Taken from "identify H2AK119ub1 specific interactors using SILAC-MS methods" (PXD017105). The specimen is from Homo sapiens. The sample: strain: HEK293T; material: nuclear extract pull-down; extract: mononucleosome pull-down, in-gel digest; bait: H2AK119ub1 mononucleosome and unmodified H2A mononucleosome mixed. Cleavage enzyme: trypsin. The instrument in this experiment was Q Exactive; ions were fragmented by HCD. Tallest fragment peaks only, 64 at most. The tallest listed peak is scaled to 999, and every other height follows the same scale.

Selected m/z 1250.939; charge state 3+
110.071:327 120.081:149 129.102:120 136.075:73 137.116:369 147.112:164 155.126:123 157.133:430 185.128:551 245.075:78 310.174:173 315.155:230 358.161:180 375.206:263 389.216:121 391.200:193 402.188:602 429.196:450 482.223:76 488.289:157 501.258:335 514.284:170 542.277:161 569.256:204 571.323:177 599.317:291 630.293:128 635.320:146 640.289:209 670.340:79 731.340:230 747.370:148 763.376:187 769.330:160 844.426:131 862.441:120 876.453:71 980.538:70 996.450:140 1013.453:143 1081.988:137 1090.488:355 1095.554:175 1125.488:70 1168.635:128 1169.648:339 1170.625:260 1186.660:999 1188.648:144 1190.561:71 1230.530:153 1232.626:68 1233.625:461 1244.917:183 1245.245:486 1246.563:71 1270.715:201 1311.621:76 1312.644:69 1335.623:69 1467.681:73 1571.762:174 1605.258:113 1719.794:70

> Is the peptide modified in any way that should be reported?
Yes, it has a heavy SILAC label on K9, a heavy SILAC label on K26, carbamidomethylation on C32 and a heavy SILAC label on K33.

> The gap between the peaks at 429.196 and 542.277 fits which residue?
They sit 113.081 apart, and that matches leucine or isoleucine (L/I) (residue mass 113.084).

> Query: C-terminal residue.
Lysine, i.e. K.

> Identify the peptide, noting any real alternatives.
- ALEDLAGFK[+8.0142]ELFQTPGHTEESMTDDK[+8.0142]ITEVSC[+57.0215]K[+8.0142], 99%

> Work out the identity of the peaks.
imm H = 110.071, imm F = 120.081, y1-H2O = 137.116, y1 = 155.126, a2 = 157.133, b2 = 185.128, internal-ED = 245.075, y2 = 315.155, internal-LED = 358.161, internal-LFQ = 389.216, y3 = 402.188, b4 = 429.196, y4 = 501.258, a5 = 514.284, b5 = 542.277, y5 = 630.293, b7 = 670.340, y6 = 731.340, y7 = 844.426, y8 = 980.538, y17(2+) = 1013.453, y19-NH3(2+) = 1081.988, y19(2+) = 1090.488, y9 = 1095.554, precursor-H2O(3+) = 1244.917, precursor-NH3(3+) = 1245.245, y11 = 1311.621, y25(2+) = 1467.681, y28(2+) = 1605.258

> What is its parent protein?
Proliferation marker protein Ki-67 (MKI67, P46013), residues 1950 to 1982.

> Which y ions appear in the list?
y1, y2, y3, y4, y5, y6, y7, y8, y9, y11, y17, y19, y25 and y28.

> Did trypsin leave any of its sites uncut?
Missed sites: 0.

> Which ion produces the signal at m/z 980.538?
m/z 980.538 is assigned as y8, that is, the last 8 residues (KITEVSCK), charge 1+.